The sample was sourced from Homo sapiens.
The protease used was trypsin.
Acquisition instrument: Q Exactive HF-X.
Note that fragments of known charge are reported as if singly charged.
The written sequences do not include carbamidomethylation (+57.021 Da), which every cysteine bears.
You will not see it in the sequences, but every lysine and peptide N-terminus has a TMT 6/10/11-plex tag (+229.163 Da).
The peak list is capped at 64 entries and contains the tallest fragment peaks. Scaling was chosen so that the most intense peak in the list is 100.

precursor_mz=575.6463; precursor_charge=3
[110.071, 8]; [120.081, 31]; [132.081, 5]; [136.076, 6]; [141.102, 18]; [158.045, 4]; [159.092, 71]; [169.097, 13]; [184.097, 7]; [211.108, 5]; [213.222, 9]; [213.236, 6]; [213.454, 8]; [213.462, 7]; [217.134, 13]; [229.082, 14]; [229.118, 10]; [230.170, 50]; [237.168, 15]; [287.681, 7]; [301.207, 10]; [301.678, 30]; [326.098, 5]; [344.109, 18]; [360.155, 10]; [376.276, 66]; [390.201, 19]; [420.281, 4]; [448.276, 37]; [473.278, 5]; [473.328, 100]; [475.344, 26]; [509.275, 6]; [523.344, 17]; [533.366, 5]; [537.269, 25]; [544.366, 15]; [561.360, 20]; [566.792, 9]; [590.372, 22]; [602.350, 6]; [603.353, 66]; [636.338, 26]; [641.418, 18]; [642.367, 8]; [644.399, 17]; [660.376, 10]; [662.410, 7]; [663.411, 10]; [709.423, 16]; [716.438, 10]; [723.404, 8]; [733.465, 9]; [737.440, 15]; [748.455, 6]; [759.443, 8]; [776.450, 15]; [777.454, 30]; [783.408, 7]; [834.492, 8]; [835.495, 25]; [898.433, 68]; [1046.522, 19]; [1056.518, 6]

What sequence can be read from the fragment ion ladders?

With m/z 575.6463 and charge 3+, the precursor has a neutral mass of 1723.917 Da.

The y ladder begins at 19.018 (water plus a proton) and is read from the C-terminus:
y1 376.276: +357.258 = K(+229.16)
y2 473.328: +97.052 = P
y3 544.366: +71.038 = A
y4 641.418: +97.052 = P
MH+ exceeds the last y ion by 1083.51, corresponding to a gap (residues unknown)

In the b series, reading runs from the N-terminus and begins at a proton (1.007):
b1 390.201: +389.194 = C(+57.02) with the terminal +229.16
b2 537.269: +147.068 = F
b3 636.338: +99.069 = V
b4 783.408: +147.070 = F
b5 898.433: +115.025 = D

Joining the ladders at b 898.433 and y 641.418: 186.08 = W

Match = CFVFDWPAPK, mass (calc.) = 1723.916 Da.

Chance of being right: 0.99
Fragment ions: 376.28 [y1 +K], 473.33 [y2 +P], 237.17 [y2++], 544.37 [y3 +A], 641.42 [y4 +P], 390.20 [b1 +C], 537.27 [b2 +F], 636.34 [b3 +V], 783.41 [b4 +F], 898.43 [b5 +D], 509.28 [a2], 120.08 [imm(F)], 159.09 [imm(W)], 230.17 [tag ion]